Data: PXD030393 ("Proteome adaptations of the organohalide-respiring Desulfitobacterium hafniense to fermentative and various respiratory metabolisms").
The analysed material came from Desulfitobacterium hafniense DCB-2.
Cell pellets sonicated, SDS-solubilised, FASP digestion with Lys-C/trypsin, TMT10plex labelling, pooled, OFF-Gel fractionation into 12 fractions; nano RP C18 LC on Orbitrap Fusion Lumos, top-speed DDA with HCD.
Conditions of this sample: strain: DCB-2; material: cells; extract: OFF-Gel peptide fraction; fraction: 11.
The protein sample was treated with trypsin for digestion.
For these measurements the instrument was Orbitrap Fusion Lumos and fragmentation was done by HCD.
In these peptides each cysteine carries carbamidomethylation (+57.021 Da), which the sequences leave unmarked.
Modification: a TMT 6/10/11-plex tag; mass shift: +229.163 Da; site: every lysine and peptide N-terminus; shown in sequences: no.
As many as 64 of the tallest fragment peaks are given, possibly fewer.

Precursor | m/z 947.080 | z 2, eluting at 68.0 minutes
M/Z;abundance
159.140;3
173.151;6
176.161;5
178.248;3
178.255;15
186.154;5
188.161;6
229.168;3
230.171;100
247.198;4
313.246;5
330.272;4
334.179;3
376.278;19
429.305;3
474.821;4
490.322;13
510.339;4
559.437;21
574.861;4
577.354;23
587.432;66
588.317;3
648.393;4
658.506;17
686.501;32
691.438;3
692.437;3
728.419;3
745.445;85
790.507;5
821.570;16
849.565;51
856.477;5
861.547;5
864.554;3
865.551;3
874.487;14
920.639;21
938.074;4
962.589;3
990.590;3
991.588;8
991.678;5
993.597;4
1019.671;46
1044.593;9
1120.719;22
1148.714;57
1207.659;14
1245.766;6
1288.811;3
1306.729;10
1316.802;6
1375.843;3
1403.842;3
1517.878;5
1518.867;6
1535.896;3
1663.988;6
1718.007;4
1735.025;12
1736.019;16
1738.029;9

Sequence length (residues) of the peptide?
Length: 11 residues.

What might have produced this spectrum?
KVYVAEPASNK - confident

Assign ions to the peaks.
y1 376.278; y2 490.322; y3 577.354; y4 648.393; y5 745.445; y6 874.487; y8 1044.593; y9 1207.659; y10 1306.729; b1 587.432; b2 686.501; b3 849.565; b5 1019.671; b5(2+) 510.339; b6 1148.714; b6(2+) 574.861; b7 1245.766; b8 1316.802; b9 1403.842; b10 1517.878; y5-NH3 728.419; y6-H2O 856.477; a1 559.437; a2 658.506; a3 821.570; a5 991.678; a6 1120.719; a8 1288.811; a9 1375.843; p-H2O(2+) 938.074; internal YVA 334.179; intact tag 230.171

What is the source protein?
4Fe-4S ferredoxin iron-sulfur binding domain protein (Dhaf_3360, B8G2M8), residues 84 to 94.

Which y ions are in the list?
y1, y2, y3, y4, y5, y6, y8, y9 and y10.